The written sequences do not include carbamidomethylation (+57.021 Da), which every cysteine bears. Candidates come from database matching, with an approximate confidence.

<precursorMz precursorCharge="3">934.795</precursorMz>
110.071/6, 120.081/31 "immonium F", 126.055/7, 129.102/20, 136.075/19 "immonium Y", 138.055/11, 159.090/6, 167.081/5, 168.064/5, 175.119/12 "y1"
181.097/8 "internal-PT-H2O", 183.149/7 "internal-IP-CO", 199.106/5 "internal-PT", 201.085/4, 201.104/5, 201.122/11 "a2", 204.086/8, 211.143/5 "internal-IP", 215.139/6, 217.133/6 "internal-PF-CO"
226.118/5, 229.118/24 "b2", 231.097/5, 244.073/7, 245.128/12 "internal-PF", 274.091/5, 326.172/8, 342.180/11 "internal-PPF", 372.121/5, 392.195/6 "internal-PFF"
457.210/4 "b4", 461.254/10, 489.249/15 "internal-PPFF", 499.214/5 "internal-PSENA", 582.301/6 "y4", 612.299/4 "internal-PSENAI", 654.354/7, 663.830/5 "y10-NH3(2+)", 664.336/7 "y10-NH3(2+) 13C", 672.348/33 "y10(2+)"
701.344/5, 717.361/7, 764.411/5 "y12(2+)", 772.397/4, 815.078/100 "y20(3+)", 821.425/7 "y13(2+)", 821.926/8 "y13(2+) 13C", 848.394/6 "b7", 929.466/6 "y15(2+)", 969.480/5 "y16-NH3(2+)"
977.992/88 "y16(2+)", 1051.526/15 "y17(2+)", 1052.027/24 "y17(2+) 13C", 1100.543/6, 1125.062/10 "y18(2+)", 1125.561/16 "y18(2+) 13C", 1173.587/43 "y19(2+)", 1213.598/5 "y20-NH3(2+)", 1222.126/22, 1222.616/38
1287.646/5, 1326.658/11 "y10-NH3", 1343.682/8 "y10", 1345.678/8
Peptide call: IDMPPFFPSENAIPPTFYRPYFR, probability 99%
PTMs: none
Elemental formula: C136H188N30O33S
Explained intensity: 72%
Cleavages seen: 12 of 22
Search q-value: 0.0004
Protein match: Transforming growth factor beta-2 proprotein (TGFB2, P61812)
Location: 106-128
Species: Homo sapiens

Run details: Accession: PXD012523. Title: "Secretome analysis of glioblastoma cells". The sample under study is from Homo sapiens. The sample: strain: LN308 glioblastoma cell line; material: conditioned medium (secretome); medium: serum-free DMEM; extract: ethanol-precipitated proteins, tryptic digest. The proteins had been digested by trypsin. Run on Q Exactive, fragmented with HCD.